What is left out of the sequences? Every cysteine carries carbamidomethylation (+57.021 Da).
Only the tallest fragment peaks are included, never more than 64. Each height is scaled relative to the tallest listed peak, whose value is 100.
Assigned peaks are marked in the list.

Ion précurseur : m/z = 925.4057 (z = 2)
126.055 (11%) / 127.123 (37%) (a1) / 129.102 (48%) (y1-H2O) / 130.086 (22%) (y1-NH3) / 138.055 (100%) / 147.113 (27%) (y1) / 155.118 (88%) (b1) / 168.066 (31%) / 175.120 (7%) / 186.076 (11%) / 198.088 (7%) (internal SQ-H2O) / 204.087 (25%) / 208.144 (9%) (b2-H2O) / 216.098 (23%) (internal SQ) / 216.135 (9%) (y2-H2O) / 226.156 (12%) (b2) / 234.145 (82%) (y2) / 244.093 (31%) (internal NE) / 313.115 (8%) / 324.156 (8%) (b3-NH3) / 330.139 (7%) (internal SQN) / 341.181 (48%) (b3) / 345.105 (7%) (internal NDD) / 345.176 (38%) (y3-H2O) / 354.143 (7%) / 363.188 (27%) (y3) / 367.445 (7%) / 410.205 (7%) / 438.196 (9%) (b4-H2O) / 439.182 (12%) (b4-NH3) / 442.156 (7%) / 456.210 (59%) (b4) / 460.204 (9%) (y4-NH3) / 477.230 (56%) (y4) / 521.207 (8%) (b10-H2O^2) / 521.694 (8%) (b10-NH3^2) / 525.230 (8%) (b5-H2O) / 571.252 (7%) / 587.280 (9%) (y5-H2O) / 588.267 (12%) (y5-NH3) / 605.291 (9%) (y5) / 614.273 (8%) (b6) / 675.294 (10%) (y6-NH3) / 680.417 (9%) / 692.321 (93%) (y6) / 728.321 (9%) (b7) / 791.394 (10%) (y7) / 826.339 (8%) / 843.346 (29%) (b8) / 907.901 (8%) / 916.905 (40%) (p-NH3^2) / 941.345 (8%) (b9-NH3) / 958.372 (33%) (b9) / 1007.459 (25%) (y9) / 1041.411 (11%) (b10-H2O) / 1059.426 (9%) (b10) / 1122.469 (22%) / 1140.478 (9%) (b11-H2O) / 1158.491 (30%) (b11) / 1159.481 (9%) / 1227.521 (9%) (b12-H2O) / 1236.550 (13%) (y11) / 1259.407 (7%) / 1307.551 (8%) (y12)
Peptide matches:
1. [Delta:H(2)C(2)]-KADDSANDDTVSQNESK [very likely]
Modified residues: an acetaldehyde adduct on the N-terminus; Monoisotopic mass: 1848.7973 Da; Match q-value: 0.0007; Taxon: Treponema denticola; Measured neutral mass: 1848.797 Da; Residues the ladder does not order: none

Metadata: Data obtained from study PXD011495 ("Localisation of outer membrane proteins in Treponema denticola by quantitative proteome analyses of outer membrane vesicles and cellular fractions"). The sample was taken from Treponema denticola ATCC 35405. SDS-PAGE for 6 min, in-gel trypsin digestion, Orbitrap (Q Exactive) LC-MS/MS, label-free quantification with MaxQuant. Experimental condition: strain: ATCC 35405. Digestion was done with trypsin. Peptides were fragmented with HCD and the spectra were recorded on Q Exactive.